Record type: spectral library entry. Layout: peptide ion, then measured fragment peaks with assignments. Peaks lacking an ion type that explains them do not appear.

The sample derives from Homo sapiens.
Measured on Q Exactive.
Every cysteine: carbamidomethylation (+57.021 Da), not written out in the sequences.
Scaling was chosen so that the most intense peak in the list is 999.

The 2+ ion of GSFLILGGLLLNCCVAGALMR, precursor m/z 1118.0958
175.118	205	y1
274.117	430	b3-H2O
292.128	405	b3
306.157	136	y2
377.217	182	a4
387.202	125	b4-H2O
405.212	706	b4
419.242	141	y3
454.302	133	int. LLLN
490.300	202	a5
500.285	181	b5-H2O
518.296	436	b5
547.301	213	y5
618.334	200	y6
727.410	126	b8-H2O
745.428	139	b8
840.494	108	b9-H2O
858.506	144	b9
1037.457	217	y9
1151.505	620	y10
1264.590	557	y11
1377.676	550	y12
1490.752	160	y13
1547.768	414	y14
1604.803	999	y15
1717.882	614	y16
1830.966	144	y17
Probability: 99%